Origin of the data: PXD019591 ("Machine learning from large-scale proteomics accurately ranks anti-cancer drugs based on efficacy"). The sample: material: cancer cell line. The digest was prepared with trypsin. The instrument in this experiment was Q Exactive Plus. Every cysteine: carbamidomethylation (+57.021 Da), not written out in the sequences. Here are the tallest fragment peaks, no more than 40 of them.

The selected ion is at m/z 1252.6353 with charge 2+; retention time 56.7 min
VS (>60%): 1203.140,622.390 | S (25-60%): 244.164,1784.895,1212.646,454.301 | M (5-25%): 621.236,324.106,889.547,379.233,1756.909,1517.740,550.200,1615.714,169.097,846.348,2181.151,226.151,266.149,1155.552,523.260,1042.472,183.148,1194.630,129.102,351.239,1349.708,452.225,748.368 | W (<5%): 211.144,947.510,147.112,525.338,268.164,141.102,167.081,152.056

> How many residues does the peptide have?
The peptide has 23 residues.

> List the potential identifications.
RS[Phospho]PEAPQPVIAMEEPAVPAPLPK [99%]

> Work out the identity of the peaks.
622.39: y6
244.16: y2
1784.90: b17-H3PO4
454.30: y4
621.24: b5
324.11: b2
889.55: y9
379.23: internal PAPL
1517.74: b14-H3PO4
550.20: b4
1615.71: b14
169.10: internal AP
846.35: b7
2181.15: y21
266.15: internal PAP
1155.55: b10
523.26: b5-H3PO4
1042.47: b9
183.15: internal PL-CO
129.10: y1-H2O
1349.71: y13
452.23: b4-H3PO4
748.37: b7-H3PO4
211.14: internal PL
147.11: y1
525.34: y5
268.16: internal PAV
141.10: internal AP-CO